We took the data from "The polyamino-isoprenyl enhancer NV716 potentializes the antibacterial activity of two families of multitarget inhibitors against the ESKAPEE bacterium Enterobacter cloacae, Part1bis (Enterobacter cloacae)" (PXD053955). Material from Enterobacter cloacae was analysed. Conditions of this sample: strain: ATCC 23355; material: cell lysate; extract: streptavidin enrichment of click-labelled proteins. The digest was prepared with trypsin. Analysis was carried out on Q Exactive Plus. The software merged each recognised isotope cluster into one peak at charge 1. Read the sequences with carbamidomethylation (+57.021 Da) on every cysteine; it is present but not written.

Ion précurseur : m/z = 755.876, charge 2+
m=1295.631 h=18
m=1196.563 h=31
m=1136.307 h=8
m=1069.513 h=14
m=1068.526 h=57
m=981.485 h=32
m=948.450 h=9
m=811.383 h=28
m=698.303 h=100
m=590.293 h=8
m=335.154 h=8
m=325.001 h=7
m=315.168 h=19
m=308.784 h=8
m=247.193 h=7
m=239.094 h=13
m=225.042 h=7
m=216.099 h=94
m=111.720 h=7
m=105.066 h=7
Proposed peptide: SQVQSGILPEHCR
Match confidence: very strong, 99%
Runners-up: none
PTMs: only the fixed ones; Formula: C62H103N21O21S; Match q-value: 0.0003; Observed mass: 1509.737 Da; Residues the ladder does not order: S1-Q2, G6-I7, P9-H11, C12-R13
Assignments: y2 +CR (335.154) | y5 +PEH (698.303) | y6 +L (811.383) | y8 +GI (981.485) | y9 +S (1068.526) | y10 +Q (1196.563) | y11 +V (1295.631) | b2 +SQ (216.099) | b3 +V (315.168) | y10-NH3^2 (590.293)